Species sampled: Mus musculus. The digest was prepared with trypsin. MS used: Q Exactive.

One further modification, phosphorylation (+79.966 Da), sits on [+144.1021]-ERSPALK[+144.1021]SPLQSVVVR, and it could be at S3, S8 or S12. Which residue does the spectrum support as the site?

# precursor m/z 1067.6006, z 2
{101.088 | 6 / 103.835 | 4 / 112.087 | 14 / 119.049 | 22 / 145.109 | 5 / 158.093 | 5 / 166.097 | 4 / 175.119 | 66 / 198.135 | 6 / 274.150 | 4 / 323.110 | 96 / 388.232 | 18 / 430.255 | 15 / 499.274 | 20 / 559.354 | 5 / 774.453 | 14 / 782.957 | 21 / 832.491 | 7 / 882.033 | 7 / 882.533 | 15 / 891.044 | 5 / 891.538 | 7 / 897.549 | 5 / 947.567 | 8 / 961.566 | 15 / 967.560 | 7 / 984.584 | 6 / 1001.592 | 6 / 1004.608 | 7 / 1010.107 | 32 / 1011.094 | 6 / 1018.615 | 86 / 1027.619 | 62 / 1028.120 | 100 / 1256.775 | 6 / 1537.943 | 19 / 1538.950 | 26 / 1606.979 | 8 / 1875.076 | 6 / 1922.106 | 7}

S3 fits y9 at 984.584, y10 at 1256.775 and y13 at 1537.943; the alternative, S8, fails to. Evidence: y9 at 984.584, y10 at 1256.775 and y13 at 1537.943. Fits S3. Does not fit S12. Answer: S3 ([+144.1021]-ERS[+79.9663]PALK[+144.1021]SPLQSVVVR).

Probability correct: 0.99
Assignments: 1018.62 precursor-H3PO4(2+), 175.12 y1, 1538.95 y13 isotope, 782.96 b12-H3PO4(2+), 499.27 b3-H3PO4, 1537.94 y13, 430.26 b2, 112.09 imm R-NH3, 1606.98 y14-H3PO4, 832.49 b13-H3PO4(2+), 882.03 b14-H3PO4(2+), 967.56 y9-NH3, 1256.78 y10, 984.58 y9, 158.09 y1-NH3, 559.35 y5, 897.55 y8, 145.11 cleaved tag, 274.15 b1